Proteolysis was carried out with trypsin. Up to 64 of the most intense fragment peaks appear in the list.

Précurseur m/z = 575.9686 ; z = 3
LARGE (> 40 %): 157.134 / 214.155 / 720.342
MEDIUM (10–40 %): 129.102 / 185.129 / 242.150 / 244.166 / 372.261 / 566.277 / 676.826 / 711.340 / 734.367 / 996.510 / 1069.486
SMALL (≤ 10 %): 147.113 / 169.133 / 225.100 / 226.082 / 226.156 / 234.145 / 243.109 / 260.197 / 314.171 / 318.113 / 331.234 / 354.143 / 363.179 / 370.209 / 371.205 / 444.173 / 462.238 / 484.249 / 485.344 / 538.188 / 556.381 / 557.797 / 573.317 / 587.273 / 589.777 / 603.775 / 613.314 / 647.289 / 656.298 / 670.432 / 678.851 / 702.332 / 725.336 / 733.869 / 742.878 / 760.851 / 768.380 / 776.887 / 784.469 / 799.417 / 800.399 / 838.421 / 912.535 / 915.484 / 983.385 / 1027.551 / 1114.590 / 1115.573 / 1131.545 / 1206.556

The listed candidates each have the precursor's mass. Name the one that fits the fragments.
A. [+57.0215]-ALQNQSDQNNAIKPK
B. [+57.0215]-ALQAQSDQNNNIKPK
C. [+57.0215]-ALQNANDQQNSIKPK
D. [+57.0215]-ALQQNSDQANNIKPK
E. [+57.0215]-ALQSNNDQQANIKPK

[+57.0215]-ALQNQSDQNNAIKPK, candidate A. Matched ions (b and y): 17 for A, 9 for B, 10 for C, 14 for D and 10 for E.

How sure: 85%
Peak annotations:
147.113,y1 +K
244.166,y2 +P
372.261,y3 +K
485.344,y4 +I
556.381,y5 +A
670.432,y6 +N
784.469,y7 +N
912.535,y8 +Q
1027.551,y9 +D
1114.590,y10 +S
557.797,y10^2+
678.851,y12^2+ +NQ
742.878,y13^2+ +Q
799.417,y14^2+ +L
242.150,b2 +[+57.0215]-AL
370.209,b3 +Q
484.249,b4 +N
129.102,y1-18
226.156,y2-18
613.314,y11-17^2+
733.869,y13-18^2+
734.367,y13-17^2+
214.155,a2